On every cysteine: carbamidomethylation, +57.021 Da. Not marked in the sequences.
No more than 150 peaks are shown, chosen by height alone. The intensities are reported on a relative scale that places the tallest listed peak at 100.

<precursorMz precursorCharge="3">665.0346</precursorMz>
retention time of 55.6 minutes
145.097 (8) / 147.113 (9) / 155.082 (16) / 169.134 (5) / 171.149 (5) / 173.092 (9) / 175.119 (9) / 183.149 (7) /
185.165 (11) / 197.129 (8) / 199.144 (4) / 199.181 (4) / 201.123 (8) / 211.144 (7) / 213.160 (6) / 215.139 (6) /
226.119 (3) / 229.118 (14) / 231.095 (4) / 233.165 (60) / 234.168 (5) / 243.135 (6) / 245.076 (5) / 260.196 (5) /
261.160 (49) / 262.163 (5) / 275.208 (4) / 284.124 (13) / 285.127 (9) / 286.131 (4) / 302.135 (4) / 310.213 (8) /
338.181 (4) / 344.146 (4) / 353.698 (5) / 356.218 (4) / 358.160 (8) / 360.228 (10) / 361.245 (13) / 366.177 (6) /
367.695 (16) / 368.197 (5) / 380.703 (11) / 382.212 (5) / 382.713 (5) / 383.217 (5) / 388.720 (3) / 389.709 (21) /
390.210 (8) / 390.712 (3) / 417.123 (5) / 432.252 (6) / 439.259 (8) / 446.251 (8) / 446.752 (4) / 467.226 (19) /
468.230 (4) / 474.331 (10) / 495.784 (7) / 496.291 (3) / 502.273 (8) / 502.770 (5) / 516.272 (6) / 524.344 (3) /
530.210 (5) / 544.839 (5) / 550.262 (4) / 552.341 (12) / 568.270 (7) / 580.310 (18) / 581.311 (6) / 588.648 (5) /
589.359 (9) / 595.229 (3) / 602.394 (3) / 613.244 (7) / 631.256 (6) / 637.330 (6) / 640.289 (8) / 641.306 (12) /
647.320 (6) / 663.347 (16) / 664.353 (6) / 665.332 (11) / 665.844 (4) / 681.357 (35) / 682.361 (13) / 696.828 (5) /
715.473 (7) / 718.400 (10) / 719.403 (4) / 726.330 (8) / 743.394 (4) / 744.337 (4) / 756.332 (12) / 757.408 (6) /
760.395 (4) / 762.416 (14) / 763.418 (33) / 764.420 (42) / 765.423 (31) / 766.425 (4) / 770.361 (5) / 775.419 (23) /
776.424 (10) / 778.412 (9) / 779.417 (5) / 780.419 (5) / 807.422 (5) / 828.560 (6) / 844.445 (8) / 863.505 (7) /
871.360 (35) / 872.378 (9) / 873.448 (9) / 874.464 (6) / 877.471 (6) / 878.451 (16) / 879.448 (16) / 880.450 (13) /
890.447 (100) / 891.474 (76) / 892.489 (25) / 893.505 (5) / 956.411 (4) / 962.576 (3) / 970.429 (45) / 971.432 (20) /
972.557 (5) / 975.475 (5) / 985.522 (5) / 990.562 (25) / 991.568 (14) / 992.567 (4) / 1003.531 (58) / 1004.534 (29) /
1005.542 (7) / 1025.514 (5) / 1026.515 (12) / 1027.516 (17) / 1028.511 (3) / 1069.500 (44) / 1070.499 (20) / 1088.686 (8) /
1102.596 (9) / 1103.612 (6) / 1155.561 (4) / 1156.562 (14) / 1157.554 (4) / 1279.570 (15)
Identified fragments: y8 (890.447), y9 (1003.531), b6 (681.357), y9 13C (1004.534), b9 (990.562), y7 (775.419), b7++ (389.709), b4 (467.226), b5 (580.310), b6-H2O (663.347), b9 13C (991.568), y3 (361.245), b6 13C (682.361), b7-H2O++ (380.703), y7 13C (776.424), y4 (474.331), y6 (718.400), y10 (1102.596), y1 (147.113), b7 (778.412), y5 (589.359), b7++ 13C (390.210), b8++ (446.251), b2 (201.123), int(PLV) (310.213), y9++ (502.273), int(EDL) (358.160), b9++ (495.784), y9 13C2 (1005.542), b5 13C (581.311), y7-H2O (757.408), b6-H2O 13C (664.353), y10 13C (1103.612), y9-H2O (985.522), y9++ 13C (502.770), int(DGED) (417.123), b9-H2O (972.557), b7 13C (779.417), y2 (260.196), b9 13C2 (992.567), b8++ 13C (446.752), b3 (338.181), b4 13C (468.230), y6 13C (719.403), b7++ 13C2 (390.712), b9++ 13C (496.291), a9 (962.576)
Ranking: {"LSHEITPLVLDGEDLTLK": "99%"}
Precursor error: +2.0 ppm
Explained intensity: 35%
Bonds covered: 16 of 17
From protein: Aminopeptidase N (pepN, A0A6L9JHA6)
Protein positions: 45-62
Organism: Photorhabdus laumondii
Precursor neutral mass: 1992.082 Da
Order not fixed by the main ion series: L1-S2

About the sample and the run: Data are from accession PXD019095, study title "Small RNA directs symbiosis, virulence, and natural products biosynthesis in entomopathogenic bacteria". The origin of the sample is Photorhabdus laumondii. Digestion: trypsin. Note that the instrument was Q Exactive.